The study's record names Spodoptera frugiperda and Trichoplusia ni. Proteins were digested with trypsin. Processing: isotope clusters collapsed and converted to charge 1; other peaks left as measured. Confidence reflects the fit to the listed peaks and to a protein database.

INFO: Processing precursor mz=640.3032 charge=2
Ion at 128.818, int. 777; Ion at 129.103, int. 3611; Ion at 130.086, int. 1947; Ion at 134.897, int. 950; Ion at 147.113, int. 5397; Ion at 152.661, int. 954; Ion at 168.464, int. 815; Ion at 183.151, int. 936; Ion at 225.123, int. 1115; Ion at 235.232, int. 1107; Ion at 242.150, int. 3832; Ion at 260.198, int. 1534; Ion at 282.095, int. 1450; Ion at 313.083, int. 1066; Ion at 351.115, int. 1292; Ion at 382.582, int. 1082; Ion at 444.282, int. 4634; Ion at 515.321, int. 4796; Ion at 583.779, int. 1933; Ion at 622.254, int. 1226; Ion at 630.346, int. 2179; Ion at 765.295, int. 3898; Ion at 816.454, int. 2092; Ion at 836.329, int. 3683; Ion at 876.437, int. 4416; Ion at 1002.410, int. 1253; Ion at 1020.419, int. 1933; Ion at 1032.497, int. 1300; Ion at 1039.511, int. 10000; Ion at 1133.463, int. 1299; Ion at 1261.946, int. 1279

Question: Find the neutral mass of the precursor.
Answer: 1278.592 Da, the result of (m/z minus 1.00728) times 2.

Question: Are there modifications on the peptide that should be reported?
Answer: Yes, specifically carbamidomethylation on C4.

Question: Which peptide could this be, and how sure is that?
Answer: {"TMAC[+57.0215]SVDAPSLK": 0.99}

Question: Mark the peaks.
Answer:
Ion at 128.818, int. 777 none; Ion at 129.103, int. 3611 y1-H2O; Ion at 130.086, int. 1947 y1-NH3; Ion at 134.897, int. 950 none; Ion at 147.113, int. 5397 y1; Ion at 152.661, int. 954 none; Ion at 168.464, int. 815 none; Ion at 183.151, int. 936 none; Ion at 225.123, int. 1115 none; Ion at 235.232, int. 1107 none; Ion at 242.150, int. 3832 none; Ion at 260.198, int. 1534 y2; Ion at 282.095, int. 1450 none; Ion at 313.083, int. 1066 none; Ion at 351.115, int. 1292 none; Ion at 382.582, int. 1082 none; Ion at 444.282, int. 4634 y4; Ion at 515.321, int. 4796 y5; Ion at 583.779, int. 1933 none; Ion at 622.254, int. 1226 none; Ion at 630.346, int. 2179 y6; Ion at 765.295, int. 3898 b7; Ion at 816.454, int. 2092 y8; Ion at 836.329, int. 3683 b8; Ion at 876.437, int. 4416 none; Ion at 1002.410, int. 1253 b10-H2O; Ion at 1020.419, int. 1933 b10; Ion at 1032.497, int. 1300 none; Ion at 1039.511, int. 10000 none; Ion at 1133.463, int. 1299 none; Ion at 1261.946, int. 1279 none